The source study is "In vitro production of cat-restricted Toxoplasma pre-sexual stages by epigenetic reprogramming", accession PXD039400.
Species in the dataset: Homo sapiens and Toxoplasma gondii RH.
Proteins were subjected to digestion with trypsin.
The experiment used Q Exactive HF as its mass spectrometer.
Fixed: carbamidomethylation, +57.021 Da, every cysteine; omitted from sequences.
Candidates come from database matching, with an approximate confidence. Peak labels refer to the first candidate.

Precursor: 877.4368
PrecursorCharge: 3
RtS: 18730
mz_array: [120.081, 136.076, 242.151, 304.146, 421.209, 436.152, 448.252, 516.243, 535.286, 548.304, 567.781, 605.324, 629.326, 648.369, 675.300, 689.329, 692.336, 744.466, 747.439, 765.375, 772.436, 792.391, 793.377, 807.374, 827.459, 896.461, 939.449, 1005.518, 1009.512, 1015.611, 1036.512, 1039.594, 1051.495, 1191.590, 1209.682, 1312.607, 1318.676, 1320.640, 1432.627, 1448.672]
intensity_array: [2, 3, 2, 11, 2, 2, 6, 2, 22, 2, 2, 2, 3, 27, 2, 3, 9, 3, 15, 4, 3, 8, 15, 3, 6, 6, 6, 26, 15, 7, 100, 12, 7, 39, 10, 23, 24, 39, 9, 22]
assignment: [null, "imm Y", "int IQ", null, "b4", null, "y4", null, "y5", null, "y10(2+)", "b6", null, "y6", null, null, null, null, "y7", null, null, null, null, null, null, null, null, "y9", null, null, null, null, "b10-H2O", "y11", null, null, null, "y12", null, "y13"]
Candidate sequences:
1. GTYVLAEYTAIQEGEEEVLSSVSR (prob. 0.90)
Modified residues: none
Formula: C114H180N28O43
Mass error: +4.8 ppm
Cleavages seen: 11 of 23
Protein: Synaptobrevin protein (TGVEG_248100, A0A125YT09)
Residues: 46-69
Protein's organism: Toxoplasma gondii